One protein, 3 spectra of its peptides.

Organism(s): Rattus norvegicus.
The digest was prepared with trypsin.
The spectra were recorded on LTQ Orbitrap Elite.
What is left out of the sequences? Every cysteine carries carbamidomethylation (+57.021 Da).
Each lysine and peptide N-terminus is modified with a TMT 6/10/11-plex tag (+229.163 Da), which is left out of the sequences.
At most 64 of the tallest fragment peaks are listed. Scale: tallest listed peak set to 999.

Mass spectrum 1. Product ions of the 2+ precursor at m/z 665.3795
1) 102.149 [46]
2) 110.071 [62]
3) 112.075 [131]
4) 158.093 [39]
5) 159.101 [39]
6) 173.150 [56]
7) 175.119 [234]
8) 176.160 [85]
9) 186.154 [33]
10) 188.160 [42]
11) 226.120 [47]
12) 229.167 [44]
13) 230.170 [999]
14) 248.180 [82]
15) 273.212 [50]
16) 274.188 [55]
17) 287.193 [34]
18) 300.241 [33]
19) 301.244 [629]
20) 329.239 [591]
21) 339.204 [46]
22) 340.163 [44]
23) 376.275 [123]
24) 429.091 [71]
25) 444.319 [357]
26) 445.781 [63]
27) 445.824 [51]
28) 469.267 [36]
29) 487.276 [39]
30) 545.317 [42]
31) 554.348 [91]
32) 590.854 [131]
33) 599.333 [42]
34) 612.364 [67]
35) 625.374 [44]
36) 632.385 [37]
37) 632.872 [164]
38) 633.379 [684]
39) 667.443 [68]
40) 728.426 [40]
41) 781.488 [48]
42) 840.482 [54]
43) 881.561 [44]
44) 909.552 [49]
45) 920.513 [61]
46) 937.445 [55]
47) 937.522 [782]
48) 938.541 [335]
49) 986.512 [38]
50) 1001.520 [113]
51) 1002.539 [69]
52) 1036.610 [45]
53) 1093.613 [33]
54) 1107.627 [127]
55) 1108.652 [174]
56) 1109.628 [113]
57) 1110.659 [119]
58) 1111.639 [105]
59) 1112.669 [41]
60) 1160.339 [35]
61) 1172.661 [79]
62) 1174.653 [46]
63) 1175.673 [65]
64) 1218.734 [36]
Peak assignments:
  175.12 y1 +R
  274.19 y2 +V
  1001.52 y8
  329.24 b1 +V
  554.35 b3 +PQ
  667.44 b4 +L
  781.49 b5 +N
  909.55 b6 +Q
  158.09 y1-NH3
  937.52 y8-CH4SO
  301.24 a1
  633.38 parent-CH4SO^2
  339.20 int(PQL)
  230.17 intact tag
Best candidate: VPQLNQM(ox)VR
Estimated probability: 99%

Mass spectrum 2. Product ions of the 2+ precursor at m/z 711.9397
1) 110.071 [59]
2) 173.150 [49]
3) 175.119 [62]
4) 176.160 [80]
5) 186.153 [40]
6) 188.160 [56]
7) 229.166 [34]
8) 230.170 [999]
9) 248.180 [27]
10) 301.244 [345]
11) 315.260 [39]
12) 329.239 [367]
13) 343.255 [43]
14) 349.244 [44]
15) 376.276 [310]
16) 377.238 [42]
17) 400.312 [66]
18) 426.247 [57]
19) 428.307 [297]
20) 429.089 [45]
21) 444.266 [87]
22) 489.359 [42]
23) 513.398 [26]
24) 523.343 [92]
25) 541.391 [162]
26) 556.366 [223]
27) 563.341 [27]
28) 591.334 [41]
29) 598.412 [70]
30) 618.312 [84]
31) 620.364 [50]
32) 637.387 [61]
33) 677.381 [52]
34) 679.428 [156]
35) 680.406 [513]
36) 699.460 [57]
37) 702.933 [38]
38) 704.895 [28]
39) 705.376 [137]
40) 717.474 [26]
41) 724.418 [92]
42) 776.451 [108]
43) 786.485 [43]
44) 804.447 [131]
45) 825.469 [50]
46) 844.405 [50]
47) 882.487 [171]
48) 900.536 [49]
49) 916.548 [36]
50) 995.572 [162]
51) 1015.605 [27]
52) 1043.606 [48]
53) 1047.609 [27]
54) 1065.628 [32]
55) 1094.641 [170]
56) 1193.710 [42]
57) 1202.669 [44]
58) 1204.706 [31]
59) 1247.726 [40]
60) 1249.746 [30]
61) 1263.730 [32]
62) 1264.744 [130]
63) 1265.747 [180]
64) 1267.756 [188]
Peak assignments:
  376.28 y1 +K
  523.34 y2 +F
  637.39 y3 +N
  724.42 y4 +S
  825.47 y5 +T
  882.49 y6 +G
  995.57 y7 +L
  1094.64 y8 +V
  329.24 b1 +V
  428.31 b2 +V
  541.39 b3 +L
  598.41 b4 +G
  699.46 b5 +T
  786.49 b6 +S
  900.54 b7 +N
  1047.61 b8 +F
  620.36 y3-NH3
  301.24 a1
  400.31 a2
  513.40 a3
  702.93 parent-H2O^2
  230.17 intact tag
Best candidate: VVLGTSNFK
Estimated probability: 99%

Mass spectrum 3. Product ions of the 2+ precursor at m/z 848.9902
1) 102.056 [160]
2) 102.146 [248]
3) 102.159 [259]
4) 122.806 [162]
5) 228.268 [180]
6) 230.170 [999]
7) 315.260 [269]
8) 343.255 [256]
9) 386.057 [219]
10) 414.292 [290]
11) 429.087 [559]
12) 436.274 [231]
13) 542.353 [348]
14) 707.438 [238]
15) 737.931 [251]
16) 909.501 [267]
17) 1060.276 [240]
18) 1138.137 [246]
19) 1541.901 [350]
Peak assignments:
  707.44 y4
  909.50 y6 +SD
  343.26 b1 +L
  414.29 b2 +A
  542.35 b3 +Q
  315.26 a1
  230.17 intact tag
Best candidate: LAQVFSDMISK
Estimated probability: 99%

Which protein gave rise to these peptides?
Transferrin receptor protein 1 (Tfrc, Q99376).

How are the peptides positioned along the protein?
LAQVFSDMISK (430-440), VVLGTSNFK (488-496), VPQLNQMVR (581-589).

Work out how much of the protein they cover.
They account for 29 of the protein's 761 residues (4%).